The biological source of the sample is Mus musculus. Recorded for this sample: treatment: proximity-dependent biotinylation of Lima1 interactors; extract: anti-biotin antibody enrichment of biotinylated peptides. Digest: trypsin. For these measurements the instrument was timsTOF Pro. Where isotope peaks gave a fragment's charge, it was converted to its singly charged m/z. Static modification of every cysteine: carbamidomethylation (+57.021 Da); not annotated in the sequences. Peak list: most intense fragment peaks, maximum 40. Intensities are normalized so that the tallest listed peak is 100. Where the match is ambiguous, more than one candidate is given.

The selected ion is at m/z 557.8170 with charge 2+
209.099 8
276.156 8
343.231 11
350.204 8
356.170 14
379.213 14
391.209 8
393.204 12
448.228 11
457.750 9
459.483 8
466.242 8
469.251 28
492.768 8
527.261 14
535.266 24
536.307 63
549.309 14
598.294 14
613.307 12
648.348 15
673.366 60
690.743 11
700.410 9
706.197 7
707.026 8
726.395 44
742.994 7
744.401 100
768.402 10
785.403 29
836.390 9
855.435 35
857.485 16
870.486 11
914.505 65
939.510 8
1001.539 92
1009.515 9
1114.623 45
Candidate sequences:
* LSGIAHFLEK: very high
Elemental formula: C52H83N13O14
Theoretical neutral mass: 1113.6182 Da
Precursor mass error: +1.1 ppm
Matched intensity: 62%
Cleavages seen: 8 of 9
Protein match: Mitochondrial-processing peptidase subunit alpha (Pmpca, Q9DC61)
Position in protein: 104-113
Specificity: one end was not made by the enzyme
Explained peaks: y2 = 276.156, internal AHF = 356.170, internal IAHF = 469.251, internal HFLE = 527.261, y4 = 536.307, y5 = 673.366, b7 = 726.395, y6 = 744.401, y7 = 857.485, y8 = 914.505, y9 = 1001.539, precursor = 1114.623